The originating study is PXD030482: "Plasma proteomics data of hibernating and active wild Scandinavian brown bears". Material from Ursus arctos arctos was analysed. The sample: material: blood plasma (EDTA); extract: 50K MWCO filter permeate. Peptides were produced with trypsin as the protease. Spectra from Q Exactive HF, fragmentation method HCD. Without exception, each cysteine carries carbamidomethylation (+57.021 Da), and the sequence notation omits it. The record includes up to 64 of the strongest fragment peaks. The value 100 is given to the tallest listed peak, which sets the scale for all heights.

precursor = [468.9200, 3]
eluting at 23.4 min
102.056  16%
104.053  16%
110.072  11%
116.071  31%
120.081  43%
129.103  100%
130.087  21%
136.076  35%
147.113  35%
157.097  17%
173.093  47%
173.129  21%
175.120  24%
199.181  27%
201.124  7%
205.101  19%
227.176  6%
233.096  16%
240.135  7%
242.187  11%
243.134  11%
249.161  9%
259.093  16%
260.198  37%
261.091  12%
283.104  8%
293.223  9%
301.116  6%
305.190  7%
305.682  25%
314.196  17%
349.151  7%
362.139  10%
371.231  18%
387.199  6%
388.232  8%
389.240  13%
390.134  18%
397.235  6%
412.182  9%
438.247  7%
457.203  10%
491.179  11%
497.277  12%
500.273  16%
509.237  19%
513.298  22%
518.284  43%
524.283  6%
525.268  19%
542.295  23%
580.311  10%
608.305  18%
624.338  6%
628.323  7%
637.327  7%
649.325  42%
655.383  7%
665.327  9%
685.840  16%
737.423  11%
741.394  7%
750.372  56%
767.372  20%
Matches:
- LKENGLTMEELK 0.99
Modifications: none
Elemental formula: C60H105N15O21S
Calculated monoisotopic mass: 1403.7330 Da
Error: +3.7 ppm
Intensity explained: 46%
Bonds covered: 9 of 11
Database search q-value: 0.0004
Residues the ladder does not order: L1-K2, N4-G5
Peak assignments: 147.11 [y1 +K], 260.20 [y2 +L], 389.24 [y3 +E], 518.28 [y4 +E], 649.33 [y5 +M], 750.37 [y6 +T], 242.19 [b2 +LK], 371.23 [b3 +E], 542.30 [b5 +NG], 655.38 [b6 +L], 129.10 [y1-H2O], 130.09 [y1-NH3], 500.27 [y4-H2O], 637.33 [y11-H2O++], 524.28 [b5-H2O], 525.27 [b5-NH3], 283.10 [int(ENG-H2O)], 301.12 [int(ENG)], 362.14 [int(TME)], 390.13 [int(MEE)], 491.18 [int(TMEE)], 102.06 [immonium E], 104.05 [immonium M]